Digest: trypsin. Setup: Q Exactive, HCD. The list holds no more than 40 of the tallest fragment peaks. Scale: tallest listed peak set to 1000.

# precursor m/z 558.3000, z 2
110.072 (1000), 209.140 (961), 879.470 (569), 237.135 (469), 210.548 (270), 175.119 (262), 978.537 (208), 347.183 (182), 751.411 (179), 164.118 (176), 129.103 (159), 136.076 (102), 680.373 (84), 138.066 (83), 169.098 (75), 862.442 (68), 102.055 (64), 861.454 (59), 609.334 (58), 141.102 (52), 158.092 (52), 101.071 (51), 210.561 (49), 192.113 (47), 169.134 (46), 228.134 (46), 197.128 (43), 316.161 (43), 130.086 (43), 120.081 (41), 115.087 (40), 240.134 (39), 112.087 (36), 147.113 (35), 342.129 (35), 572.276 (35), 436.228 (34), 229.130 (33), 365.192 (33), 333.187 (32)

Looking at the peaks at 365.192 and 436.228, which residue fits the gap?
Here the gap is 71.036, a match for alanine (A) with its residue mass of 71.037.

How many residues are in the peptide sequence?
Peptide length = 10 residues.

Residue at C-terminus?
R, arginine.

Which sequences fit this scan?
HVQAAYLSAR (99%)

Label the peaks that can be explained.
101.071 imm. Q | 110.072 imm. H | 112.087 imm. R-NH3 | 136.076 imm. Y | 158.092 y1-NH3 | 175.119 y1 | 209.140 a2 | 228.134 int. VQ | 229.130 y2-NH3 | 237.135 b2 | 316.161 y3-NH3 | 333.187 y3 | 347.183 b3-H2O | 365.192 b3 | 436.228 b4 | 609.334 y5 | 680.373 y6 | 751.411 y7 | 861.454 y8-H2O | 862.442 y8-NH3 | 879.470 y8 | 978.537 y9

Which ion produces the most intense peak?
The identity of the m/z 110.072 peak is imm. H: the immonium ion of histidine.

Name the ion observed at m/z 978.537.
That's y9 at m/z 978.537, in other words the last 9 residues (VQAAYLSAR), charge 1+.